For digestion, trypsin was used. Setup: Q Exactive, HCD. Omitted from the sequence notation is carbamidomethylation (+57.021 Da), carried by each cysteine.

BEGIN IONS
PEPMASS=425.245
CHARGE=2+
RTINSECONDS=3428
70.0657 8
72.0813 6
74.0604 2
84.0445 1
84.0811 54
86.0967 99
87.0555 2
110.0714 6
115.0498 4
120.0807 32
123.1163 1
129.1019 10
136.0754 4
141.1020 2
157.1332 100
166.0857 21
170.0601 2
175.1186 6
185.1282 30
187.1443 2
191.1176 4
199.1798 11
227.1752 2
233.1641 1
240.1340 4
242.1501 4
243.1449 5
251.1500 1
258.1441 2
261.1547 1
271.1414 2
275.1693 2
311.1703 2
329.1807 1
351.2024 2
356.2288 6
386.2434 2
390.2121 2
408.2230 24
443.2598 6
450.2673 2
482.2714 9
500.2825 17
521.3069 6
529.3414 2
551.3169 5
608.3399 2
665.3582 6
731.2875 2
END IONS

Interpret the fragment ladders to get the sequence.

The precursor at m/z 425.245, charge 2+, has a neutral mass of 848.475 Da.

y series read C-terminus first; origin at water plus a proton (19.018):
y1 166.0857: +147.0679 = F
y? 408.2230: +242.1373 = possibly E + L/I, or K + N
y? 521.3069: +113.0839 = L/I
y? 608.3399: +87.0330 = S
y? 665.3582: +57.0183 = G
Remainder from the last y ion to MH+: 184.12 = possibly A + L/I

b-ion series, N-terminus onward, starting at 1.007 (a proton):
b2 185.1282: +184.1209 = possibly A + L/I
b3 242.1501: +57.0219 = G
b4 329.1807: +87.0306 = S
Taking water and the last b ion from MH+ leaves 502.29 = a gap, not read here

That gives <184.1209>GSL<242.1373>F; these steps do not settle the rest. Each L may be isoleucine.

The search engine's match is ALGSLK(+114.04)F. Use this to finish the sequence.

184.1209 = AL (calculated 184.121)
242.1373 = K(+114.04) (calculated 242.138)
Total: 848.476 Da calculated, 848.475 Da from the precursor.

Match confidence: 99%
What each peak is: 86.0967 = Imm-L/I, 120.0807 = Imm-F, 157.1332 = a2, 166.0857 = y1, 185.1282 = b2, 240.1340 = int(LGS-18), 242.1501 = b3, 258.1441 = int(LGS), 311.1703 = b4-18, 329.1807 = b4, 356.2288 = int(LK(+114.04)), 390.2121 = y2-18, 408.2230 = y2, 443.2598 = int(SLK(+114.04)), 500.2825 = int(GSLK(+114.04)), 521.3069 = y3, 608.3399 = y4, 665.3582 = y5